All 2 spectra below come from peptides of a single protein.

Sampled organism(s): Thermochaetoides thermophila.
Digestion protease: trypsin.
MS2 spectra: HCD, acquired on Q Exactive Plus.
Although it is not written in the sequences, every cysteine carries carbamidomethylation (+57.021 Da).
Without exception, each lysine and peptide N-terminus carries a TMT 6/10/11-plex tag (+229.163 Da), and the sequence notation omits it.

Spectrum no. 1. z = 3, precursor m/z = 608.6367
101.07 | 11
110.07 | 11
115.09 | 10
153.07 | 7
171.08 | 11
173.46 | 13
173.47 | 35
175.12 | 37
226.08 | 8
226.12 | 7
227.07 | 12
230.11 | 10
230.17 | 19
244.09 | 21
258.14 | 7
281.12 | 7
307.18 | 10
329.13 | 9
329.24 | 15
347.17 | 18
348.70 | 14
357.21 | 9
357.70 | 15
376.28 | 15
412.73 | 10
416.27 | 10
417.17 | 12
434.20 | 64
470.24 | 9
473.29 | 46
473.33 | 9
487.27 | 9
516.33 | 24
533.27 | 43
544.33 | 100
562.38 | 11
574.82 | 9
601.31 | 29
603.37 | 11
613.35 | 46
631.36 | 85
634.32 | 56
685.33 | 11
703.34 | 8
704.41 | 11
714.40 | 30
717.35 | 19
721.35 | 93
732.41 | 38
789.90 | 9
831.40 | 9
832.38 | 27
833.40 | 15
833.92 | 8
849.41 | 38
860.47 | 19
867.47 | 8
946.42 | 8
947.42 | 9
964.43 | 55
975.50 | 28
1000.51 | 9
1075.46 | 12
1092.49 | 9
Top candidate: VSGASTQDQSTVSGDR
Estimated probability: 99%
Identified fragments: 175.12 y1+ | 347.17 y3+ | 434.20 y4+ | 533.27 y5+ | 634.32 y6+ | 721.35 y7+ | 849.41 y8+ | 964.43 y9+ | 1092.49 y10+ | 329.24 b1+ | 416.27 b2+ | 473.29 b3+ | 544.33 b4+ | 631.36 b5+ | 732.41 b6+ | 860.47 b7+ | 975.50 b8+ | 417.17 y4-NH3+ | 703.34 y7-H2O+ | 831.40 y8-H2O+ | 832.38 y8-NH3+ | 946.42 y9-H2O+ | 1075.46 y10-NH3+ | 613.35 b5-H2O+ | 714.40 b6-H2O+ | 516.33 a4+ | 603.37 a5+ | 704.41 a6+ | 230.11 int. TQ | 244.09 int. QD | 101.07 imm. Q | 230.17 tag ion

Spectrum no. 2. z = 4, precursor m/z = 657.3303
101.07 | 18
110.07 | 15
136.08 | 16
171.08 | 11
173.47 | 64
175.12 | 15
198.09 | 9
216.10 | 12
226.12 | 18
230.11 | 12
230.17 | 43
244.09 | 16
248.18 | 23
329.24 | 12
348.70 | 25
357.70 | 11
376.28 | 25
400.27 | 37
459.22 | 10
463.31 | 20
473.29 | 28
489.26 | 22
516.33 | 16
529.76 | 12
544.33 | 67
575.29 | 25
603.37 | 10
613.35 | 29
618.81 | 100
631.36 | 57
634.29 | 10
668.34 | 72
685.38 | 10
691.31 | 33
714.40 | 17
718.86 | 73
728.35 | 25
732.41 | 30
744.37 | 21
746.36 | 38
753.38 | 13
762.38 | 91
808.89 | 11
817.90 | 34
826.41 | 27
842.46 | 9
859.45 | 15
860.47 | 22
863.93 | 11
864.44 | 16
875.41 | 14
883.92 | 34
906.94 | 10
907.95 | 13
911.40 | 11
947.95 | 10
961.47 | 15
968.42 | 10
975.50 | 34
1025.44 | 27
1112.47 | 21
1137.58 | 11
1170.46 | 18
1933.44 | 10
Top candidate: VSGASTQDQSTVSGDRDNESK
Estimated probability: 99%
Identified fragments: 376.28 y1+ | 463.31 y2+ | 489.26 y6++ | 575.29 y8++ | 618.81 y9++ | 668.34 y10++ | 718.86 y11++ | 762.38 y12++ | 826.41 y13++ | 883.92 y14++ | 947.95 y15++ | 329.24 b1+ | 473.29 b3+ | 544.33 b4+ | 631.36 b5+ | 732.41 b6+ | 860.47 b7+ | 975.50 b8+ | 753.38 y12-H2O++ | 817.90 y13-NH3++ | 875.41 y14-NH3++ | 613.35 b5-H2O+ | 714.40 b6-H2O+ | 842.46 b7-H2O+ | 516.33 a4+ | 603.37 a5+ | 198.09 int. QS-H2O | 216.10 int. QS | 230.11 int. TQ | 244.09 int. QD | 101.07 imm. Q | 230.17 tag ion

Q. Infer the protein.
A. FCP1 homology domain-containing protein (CTHT_0056880, G0SCE0, Chaetomium thermophilum).

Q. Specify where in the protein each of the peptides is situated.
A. VSGASTQDQSTVSGDR (177-192), VSGASTQDQSTVSGDRDNESK (177-197).

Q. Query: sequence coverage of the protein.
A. 21 of the 496 residues, or 4%.